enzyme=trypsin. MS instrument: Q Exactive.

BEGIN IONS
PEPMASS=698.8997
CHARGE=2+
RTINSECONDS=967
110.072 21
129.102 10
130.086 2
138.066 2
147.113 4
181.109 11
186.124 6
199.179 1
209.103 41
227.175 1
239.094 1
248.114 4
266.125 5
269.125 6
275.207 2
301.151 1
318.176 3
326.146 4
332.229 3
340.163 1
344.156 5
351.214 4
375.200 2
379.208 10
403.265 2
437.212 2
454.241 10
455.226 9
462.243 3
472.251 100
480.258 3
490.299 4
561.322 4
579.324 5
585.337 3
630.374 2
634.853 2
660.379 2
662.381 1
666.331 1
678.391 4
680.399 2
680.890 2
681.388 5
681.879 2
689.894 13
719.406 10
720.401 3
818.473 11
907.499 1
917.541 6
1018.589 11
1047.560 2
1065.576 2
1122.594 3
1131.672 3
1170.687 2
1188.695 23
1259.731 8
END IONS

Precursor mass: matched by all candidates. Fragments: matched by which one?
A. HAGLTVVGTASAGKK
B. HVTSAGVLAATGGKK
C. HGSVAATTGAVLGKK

A, i.e. HAGLTVVGTASAGKK.

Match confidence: very strong, 99%
Ion assignments: 147.113 -> y1+; 275.207 -> y2+; 332.229 -> y3+; 403.265 -> y4+; 490.299 -> y5+; 662.381 -> y7+; 719.406 -> y8+; 818.473 -> y9+; 917.541 -> y10+; 1018.589 -> y11+; 1131.672 -> y12+; 1188.695 -> y13+; 1259.731 -> y14+; 630.374 -> y14++; 209.103 -> b2+; 266.125 -> b3+; 379.208 -> b4+; 480.258 -> b5+; 579.324 -> b6+; 678.391 -> b7+; 907.499 -> b10+; 1065.576 -> b12+; 1122.594 -> b13+; 129.102 -> y1-H2O+; 130.086 -> y1-NH3+; 1170.687 -> y13-H2O+; 248.114 -> b3-H2O+; 462.243 -> b5-H2O+; 660.379 -> b7-H2O+; 1047.560 -> b12-H2O+; 181.109 -> a2+; 351.214 -> a4+; 689.894 -> precursor-H2O++; 186.124 -> internal-GK; 110.072 -> imm H